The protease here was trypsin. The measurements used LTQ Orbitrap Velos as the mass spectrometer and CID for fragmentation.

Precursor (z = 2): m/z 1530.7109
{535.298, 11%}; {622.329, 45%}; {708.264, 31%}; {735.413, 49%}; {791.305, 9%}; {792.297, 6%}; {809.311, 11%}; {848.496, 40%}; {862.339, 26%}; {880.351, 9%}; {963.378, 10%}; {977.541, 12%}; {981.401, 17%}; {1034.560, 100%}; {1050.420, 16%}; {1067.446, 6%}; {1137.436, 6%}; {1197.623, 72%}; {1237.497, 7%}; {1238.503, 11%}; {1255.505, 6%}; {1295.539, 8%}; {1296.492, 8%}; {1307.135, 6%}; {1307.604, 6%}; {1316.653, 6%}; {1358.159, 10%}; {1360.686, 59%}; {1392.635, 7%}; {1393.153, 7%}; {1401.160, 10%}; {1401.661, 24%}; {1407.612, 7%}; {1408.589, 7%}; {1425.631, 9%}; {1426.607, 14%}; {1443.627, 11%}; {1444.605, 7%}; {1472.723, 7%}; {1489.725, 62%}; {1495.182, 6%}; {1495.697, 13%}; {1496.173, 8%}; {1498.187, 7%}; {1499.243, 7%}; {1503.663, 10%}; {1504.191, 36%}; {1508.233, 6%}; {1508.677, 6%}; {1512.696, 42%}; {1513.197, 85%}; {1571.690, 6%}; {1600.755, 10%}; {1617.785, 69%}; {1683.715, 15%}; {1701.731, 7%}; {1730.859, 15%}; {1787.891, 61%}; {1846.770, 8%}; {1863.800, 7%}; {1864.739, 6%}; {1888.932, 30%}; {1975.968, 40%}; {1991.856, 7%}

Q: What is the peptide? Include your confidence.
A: QMSTNYTATSSTGLQEYYGEILSNVFR
Match confidence: 99%

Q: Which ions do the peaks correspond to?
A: y9 at 1034.560, y10 at 1197.623, y13 at 1617.785, y12 at 1489.725, y15 at 1787.891, y11 at 1360.686, y6 at 735.413, y5 at 622.329, y17 at 1975.968, y7 at 848.496, b6-NH3 at 708.264, y16 at 1888.932, y25^2 13C at 1401.661, b9-NH3 at 981.401, y14 at 1730.859, b16-NH3 at 1683.715, b14-NH3 at 1426.607, y8 at 977.541, b7-NH3 at 809.311, b14 at 1443.627, y4 at 535.298, y25^2 at 1401.160, y13-NH3 at 1600.755, b14-H2O at 1425.631, b8-NH3 at 880.351, b17-NH3 at 1846.770, b17 at 1863.800, y23^2 at 1307.135, b15 at 1571.690, b10-H2O at 1067.446

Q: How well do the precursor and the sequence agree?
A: Theoretical m/z 1530.7164; mass error -3.6 ppm.

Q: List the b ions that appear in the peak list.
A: b14, b15 and b17.

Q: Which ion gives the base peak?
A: For m/z 1034.560, the assignment is y9: the last 9 residues (GEILSNVFR), charge 1+.